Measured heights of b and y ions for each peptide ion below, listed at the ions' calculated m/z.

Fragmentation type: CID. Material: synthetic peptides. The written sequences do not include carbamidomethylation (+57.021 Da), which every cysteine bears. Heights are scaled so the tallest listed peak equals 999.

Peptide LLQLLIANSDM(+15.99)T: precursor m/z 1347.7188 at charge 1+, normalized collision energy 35
468.318	60	b4
469.160	20	y4
581.402	280	b5
583.203	80	y5
654.240	210	y6
694.486	759	b6
765.523	739	b7
767.324	330	y7
879.566	310	b8
880.408	150	y8
966.598	370	b9
993.492	150	y9
1081.625	320	b10
1121.551	170	y10
1228.661	999	b11
1234.635	20	y11

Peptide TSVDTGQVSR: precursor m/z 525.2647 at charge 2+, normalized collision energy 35
175.119	68	y1
189.087	159	b2
262.151	204	y2
273.653	23	y5^2+
288.155	45	b3
361.219	159	y3
403.182	318	b4
431.225	409	y8^2+
474.741	91	y9^2+
489.278	204	y4
504.230	250	b5
546.299	477	y5
561.251	45	b6
647.347	477	y6
689.310	68	b7
762.374	999	y7
788.378	114	b8
861.442	545	y8
875.411	45	b9

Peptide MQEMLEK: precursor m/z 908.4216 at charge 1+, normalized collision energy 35
260.106	80	b2
276.155	40	y2
389.149	829	b3
520.189	999	b4
633.273	410	b5
649.323	699	y5
762.316	569	b6
777.381	70	y6

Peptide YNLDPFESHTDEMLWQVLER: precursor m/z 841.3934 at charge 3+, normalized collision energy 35
278.114	130	b2
304.162	40	y2
391.198	50	b3
415.730	20	y6^2+
417.246	90	y3
472.272	20	y7^2+
506.225	110	b4
516.314	90	y4
537.792	20	y8^2+
552.243	20	b9^2+
602.767	20	b10^2+
603.277	20	b5
644.373	130	y5
660.281	40	b11^2+
710.350	70	y11^2+
724.802	50	b12^2+
750.346	20	b6
790.322	120	b13^2+
822.396	80	y13^2+
830.452	240	y6
879.388	40	b7
886.917	30	y14^2+
939.904	50	b15^2+
943.536	90	y7
960.451	30	y15^2+
966.420	20	b8
1003.933	60	b16^2+
1008.978	999	y16^2+
1053.467	120	b17^2+
1066.491	519	y17^2+
1074.576	50	y8
1103.479	20	b9
1110.009	180	b18^2+
1123.033	519	y18^2+
1174.531	50	b19^2+
1180.055	40	y19^2+
1203.619	20	y9
1204.527	20	b10
1319.554	10	b11

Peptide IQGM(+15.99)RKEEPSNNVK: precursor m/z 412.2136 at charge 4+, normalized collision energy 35
147.113	10	y1
242.150	60	b2
329.680	70	y6^2+
330.168	70	b8^3+
360.224	50	y3
362.518	50	b9^3+
365.705	70	b6^2+
391.529	180	b10^3+
400.883	20	y10^3+
429.543	40	b11^3+
430.226	20	b7^2+
467.558	50	b12^3+
468.902	869	y12^3+
474.267	130	y4
494.748	110	b8^2+
500.581	240	b13^3+
511.588	999	y13^3+
522.770	10	y9^2+
543.274	20	b9^2+
561.299	30	y5
586.790	30	b10^2+
643.812	30	b11^2+
658.352	60	y6
700.833	50	b12^2+

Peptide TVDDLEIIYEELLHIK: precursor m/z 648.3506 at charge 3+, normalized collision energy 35
201.123	20	b2
700.395	20	y11^2+
756.937	10	y12^2+
814.451	30	y13^2+
871.964	999	y14^2+
921.498	20	y15^2+

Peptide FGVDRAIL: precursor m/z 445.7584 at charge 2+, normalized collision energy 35
132.102	135	y1
205.097	270	b2
245.186	108	y2
304.166	108	b3
323.669	54	b6^2+
343.713	81	y6^2+
380.211	918	b7^2+
419.193	54	b4
472.324	81	y4
575.294	108	b5
587.351	540	y5
646.331	297	b6
686.420	378	y6
743.441	270	y7
759.415	999	b7

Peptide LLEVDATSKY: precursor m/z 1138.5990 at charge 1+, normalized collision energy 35
356.218	100	b3
397.208	310	y3
455.286	170	b4
498.256	619	y4
569.293	959	y5
570.313	250	b5
641.350	420	b6
684.320	619	y6
742.398	599	b7
783.388	829	y7
829.430	450	b8
912.431	470	y8
957.525	999	b9
1025.515	70	y9

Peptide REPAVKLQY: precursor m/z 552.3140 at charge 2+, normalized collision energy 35
182.081	44	y1
227.624	22	b4^2+
286.151	244	b2
310.140	178	y2
325.697	67	y5^2+
341.206	11	b6^2+
383.204	100	b3
397.748	189	b7^2+
423.224	122	y3
454.241	400	b4
461.777	333	b8^2+
553.309	44	b5
650.387	44	y5
681.404	999	b6
794.488	866	b7
818.477	155	y7
922.547	22	b8
947.520	33	y8

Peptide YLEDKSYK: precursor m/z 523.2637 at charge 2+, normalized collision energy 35
277.155	250	b2
310.176	30	y2
385.190	30	y6^2+
397.208	100	y3
406.197	40	b3
441.732	190	y7^2+
450.211	30	b7^2+
640.330	190	y5
649.319	20	b5
736.351	20	b6
769.373	999	y6
882.457	110	y7
899.415	60	b7

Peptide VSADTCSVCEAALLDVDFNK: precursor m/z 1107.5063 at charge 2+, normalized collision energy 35
373.172	30	b4
408.224	120	y3
474.219	30	b5
523.251	330	y4
617.819	20	y11^2+
622.320	300	y5
634.250	60	b6
697.835	20	y12^2+
721.282	40	b7
737.346	999	y6
747.369	10	y13^2+
790.885	70	y14^2+
820.351	90	b8
850.430	729	y7
921.424	90	y16^2+
963.515	619	y8
978.938	60	y17^2+
980.381	90	b9
1014.456	170	y18^2+
1034.552	470	y9
1057.972	50	y19^2+
1180.461	130	b11
1234.631	250	y11
1251.498	150	b12
1364.582	210	b13
1394.662	729	y12
1477.666	230	b14
1493.730	120	y13
1580.762	160	y14
1592.693	70	b15
1691.761	90	b16
1740.793	90	y15
1806.788	20	b17
1841.841	30	y16
1953.857	20	b18

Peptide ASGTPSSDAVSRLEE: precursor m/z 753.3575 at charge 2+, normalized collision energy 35
277.103	30	y2
317.146	130	b4
390.187	40	y3
501.230	10	b6
503.246	10	y9^2+
546.288	100	y4
558.768	30	b12^2+
588.262	50	b7
595.288	999	y11^2+
615.310	60	b13^2+
633.320	420	y5
645.812	120	y12^2+
674.323	110	y13^2+
679.831	679	b14^2+
703.289	50	b8
717.839	50	y14^2+
732.389	110	y6
774.326	30	b9
803.426	130	y7
873.395	100	b10
918.453	100	y8
960.427	30	b11
1005.485	100	y9
1092.517	80	y10
1116.528	140	b12
1189.570	979	y11
1229.612	190	b13
1347.639	10	y13
1358.655	20	b14

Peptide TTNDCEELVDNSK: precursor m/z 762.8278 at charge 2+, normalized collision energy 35
234.145	30	y2
317.146	10	b3
348.188	140	y3
432.173	100	b4
463.215	999	y4
547.245	30	y9^2+
562.283	440	y5
592.203	40	b5
661.780	490	y11^2+
675.367	320	y6
712.304	70	y12^2+
721.246	60	b6
804.410	230	y7
850.288	90	b7
933.452	220	y8
963.372	150	b8
1062.441	390	b9
1093.483	290	y9
1177.468	110	b10
1208.510	210	y10
1291.511	60	b11
1322.553	270	y11
1378.543	40	b12

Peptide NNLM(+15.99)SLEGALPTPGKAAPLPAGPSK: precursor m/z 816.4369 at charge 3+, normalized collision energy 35
342.177	110	b3
388.219	20	y4
454.764	40	y10^2+
459.256	10	y5
489.213	90	b4
518.811	20	y11^2+
547.322	40	y12^2+
556.309	100	y6
576.245	30	b5
595.848	400	y13^2+
646.372	40	y14^2+
669.393	30	y7
689.329	70	b6
694.898	749	y15^2+
751.440	480	y16^2+
766.446	430	y8
770.395	80	b15^2+
786.959	150	y17^2+
805.914	90	b16^2+
837.483	80	y9
841.433	120	b17^2+
875.393	10	b8
879.991	789	y19^2+
889.959	30	b18^2+
908.520	140	y10
936.533	250	y20^2+
946.430	70	b9
980.049	799	y21^2+
995.027	20	b20^2+
1030.546	30	b21^2+
1036.615	40	y11
1053.567	999	y22^2+
1059.514	160	b10
1093.636	30	y12
1107.583	10	b23^2+
1110.109	559	y23^2+
1151.099	20	b24^2+
1167.130	20	y24^2+
1190.689	40	y13
1257.614	40	b12
1388.790	30	y15